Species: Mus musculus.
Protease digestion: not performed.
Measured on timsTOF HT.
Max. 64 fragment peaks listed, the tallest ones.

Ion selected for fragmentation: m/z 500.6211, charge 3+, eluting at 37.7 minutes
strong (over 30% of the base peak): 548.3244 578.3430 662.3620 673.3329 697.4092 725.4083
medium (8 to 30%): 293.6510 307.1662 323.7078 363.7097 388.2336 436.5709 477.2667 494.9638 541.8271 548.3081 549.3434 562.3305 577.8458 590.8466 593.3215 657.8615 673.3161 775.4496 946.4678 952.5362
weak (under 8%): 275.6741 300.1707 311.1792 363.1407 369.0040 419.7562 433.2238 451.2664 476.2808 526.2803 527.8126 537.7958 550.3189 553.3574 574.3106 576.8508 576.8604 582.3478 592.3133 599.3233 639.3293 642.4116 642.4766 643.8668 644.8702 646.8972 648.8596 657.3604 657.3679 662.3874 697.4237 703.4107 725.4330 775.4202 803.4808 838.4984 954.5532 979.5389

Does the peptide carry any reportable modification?
Negative.

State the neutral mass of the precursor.
1498.841 Da, where the mass equals 3 times (m/z − 1.00728).

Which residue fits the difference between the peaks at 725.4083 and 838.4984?
The interval measures 113.0901 and matches leucine or isoleucine (L/I), residue mass 113.0841.

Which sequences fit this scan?
GRPPLGFLNPRLY
Estimated confidence: secure

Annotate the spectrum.
725.4083 b(7) | 662.3620 y(5) | 548.3244 y(4) | 578.3430 b(6) | 775.4496 y(6) | 952.5362 b(9) | 388.2336 y(6)++ | 979.5389 y(8) | 419.7562 b(8)++ | 838.4984 b(8) | 311.1792 b(3) | 643.8668 y(11)++ | 451.2664 y(3)

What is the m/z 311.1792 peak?
The annotation at m/z 311.1792 is b(3), which stands for the first 3 residues (GRP), charge 1+.